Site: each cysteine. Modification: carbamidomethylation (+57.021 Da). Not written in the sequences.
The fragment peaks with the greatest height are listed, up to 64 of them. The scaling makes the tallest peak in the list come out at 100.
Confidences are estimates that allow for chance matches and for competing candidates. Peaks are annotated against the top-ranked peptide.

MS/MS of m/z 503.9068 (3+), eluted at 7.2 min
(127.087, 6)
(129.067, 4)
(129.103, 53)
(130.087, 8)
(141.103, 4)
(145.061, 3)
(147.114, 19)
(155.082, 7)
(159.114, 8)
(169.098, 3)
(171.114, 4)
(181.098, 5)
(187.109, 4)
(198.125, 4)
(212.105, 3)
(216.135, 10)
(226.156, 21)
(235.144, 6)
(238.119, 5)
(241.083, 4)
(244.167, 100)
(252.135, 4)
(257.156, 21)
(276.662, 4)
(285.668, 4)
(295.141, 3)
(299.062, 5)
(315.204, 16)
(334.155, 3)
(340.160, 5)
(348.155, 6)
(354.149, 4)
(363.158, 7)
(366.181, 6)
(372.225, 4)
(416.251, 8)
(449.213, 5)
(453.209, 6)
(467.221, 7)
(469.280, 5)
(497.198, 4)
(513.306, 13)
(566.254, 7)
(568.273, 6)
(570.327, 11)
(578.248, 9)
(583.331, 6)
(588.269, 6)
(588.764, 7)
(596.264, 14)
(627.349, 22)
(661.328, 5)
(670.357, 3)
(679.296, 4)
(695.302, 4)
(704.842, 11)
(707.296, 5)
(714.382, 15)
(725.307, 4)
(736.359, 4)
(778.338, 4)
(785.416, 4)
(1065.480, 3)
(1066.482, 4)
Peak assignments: 147.114 = y1 +K, 244.167 = y2 +P, 416.251 = y4 +TA, 513.306 = y5 +P, 257.156 = y5++, 570.327 = y6 +G, 285.668 = y6++, 627.349 = y7 +G, 714.382 = y8 +S, 785.416 = y9 +A, 187.109 = b2 +VS, 315.204 = b3 +K, 596.264 = b5 +QE(+23.96), 725.307 = b6 +E, 363.158 = b6++, 129.103 = y1-H2O, 130.087 = y1-NH3, 226.156 = y2-H2O, 276.662 = y6-H2O++, 169.098 = b2-H2O, 578.248 = b5-H2O, 707.296 = b6-H2O, 354.149 = b6-H2O++, 778.338 = b7-H2O, 159.114 = a2, 568.273 = a5, 127.087 = internal GP-CO, 145.061 = internal SG, 155.082 = internal GP, 198.125 = internal SK-H2O, 212.105 = internal GGP, 216.135 = internal SK, 497.198 = internal SKQE(+23.96)
Leading candidate: VSKQEEASGGPTAPK plus an aluminium ion in place of three protons (+23.958 Da), site not determined, 90%
Source protein: Vasodilator-stimulated phosphoprotein (VASP, P50552); Location: 238-252; Taxon: Homo sapiens

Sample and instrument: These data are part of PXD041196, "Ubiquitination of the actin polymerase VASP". Sample from Homo sapiens. Experimental condition: strain: HEK293; material: immunoprecipitated Myc-VASP gel band; genotype: overexpression of Myc-tagged human VASP; treatment: MG-132; dose: 10 µM; time: 1 h; extract: Myc immunoprecipitation. The peptides come from proteins digested with trypsin. Acquisition: HCD on Q Exactive HF.